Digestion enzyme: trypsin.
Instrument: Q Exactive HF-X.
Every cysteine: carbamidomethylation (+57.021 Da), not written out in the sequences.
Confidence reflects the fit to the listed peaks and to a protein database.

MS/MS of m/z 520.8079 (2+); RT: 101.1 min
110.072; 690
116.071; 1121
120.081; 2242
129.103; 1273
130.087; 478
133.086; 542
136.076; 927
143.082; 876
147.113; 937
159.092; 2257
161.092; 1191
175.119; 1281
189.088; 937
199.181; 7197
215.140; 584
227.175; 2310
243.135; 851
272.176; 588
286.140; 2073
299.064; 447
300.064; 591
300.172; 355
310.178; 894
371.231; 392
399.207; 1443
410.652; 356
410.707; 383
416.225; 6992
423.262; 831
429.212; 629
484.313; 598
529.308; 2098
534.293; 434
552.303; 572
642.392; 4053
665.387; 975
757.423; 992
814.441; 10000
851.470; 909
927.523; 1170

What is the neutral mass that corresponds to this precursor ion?
(m/z − 1.00728) × 2 = 1039.601 Da.

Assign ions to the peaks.
814.441: y8 | 199.181: a2 | 416.225: y4 | 642.392: y6 | 227.175: b2 | 529.308: y5 | 286.140: int. LGD | 399.207: y8-NH3++ | 175.119: y1 | 927.523: y9 | 757.423: y7

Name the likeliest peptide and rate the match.
LLGDLIPGSR, probability 99%